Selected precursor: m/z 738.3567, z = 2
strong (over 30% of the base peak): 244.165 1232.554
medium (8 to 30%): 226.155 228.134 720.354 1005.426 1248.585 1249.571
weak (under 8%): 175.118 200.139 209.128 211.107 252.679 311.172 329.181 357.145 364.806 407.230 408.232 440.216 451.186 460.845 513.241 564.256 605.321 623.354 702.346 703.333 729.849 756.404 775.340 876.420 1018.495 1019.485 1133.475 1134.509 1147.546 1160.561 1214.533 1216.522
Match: VQTEFDRPGSDPK
Estimated probability: 99%
Other candidates: none found
Modified residues: none
Monoisotopic mass: 1474.7052 Da
Matched intensity: 73%
Observed mass: 1474.699 Da
Fragment ions: y2 = 244.165, b11 = 1232.554, y11 = 1248.585, y2-18 = 226.155, b2 = 228.134, b2-17 = 211.107, y7 = 756.404, b7 = 876.420, b11-18 = 1214.533, y10 = 1147.546, y9 = 1018.495, b3 = 329.181, prec-17(2+) = 729.849, b3-18 = 311.172, a2 = 200.139, b4-18 = 440.216

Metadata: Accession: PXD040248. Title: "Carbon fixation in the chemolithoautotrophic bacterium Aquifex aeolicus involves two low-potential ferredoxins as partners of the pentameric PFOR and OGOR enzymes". The sample was taken from Aquifex aeolicus. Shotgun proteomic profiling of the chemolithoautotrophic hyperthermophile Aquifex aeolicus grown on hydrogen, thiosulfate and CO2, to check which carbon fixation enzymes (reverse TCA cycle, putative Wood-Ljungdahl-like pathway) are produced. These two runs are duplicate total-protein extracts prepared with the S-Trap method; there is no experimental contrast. Experimental condition: strain: VF5; material: cells; medium: SME mineral medium with thiosulfate under H2/CO2; time: late exponential phase; extract: total protein extract (5% SDS), S-Trap digestion. Digest: trypsin. MS instrument: Q Exactive | fragmentation: HCD.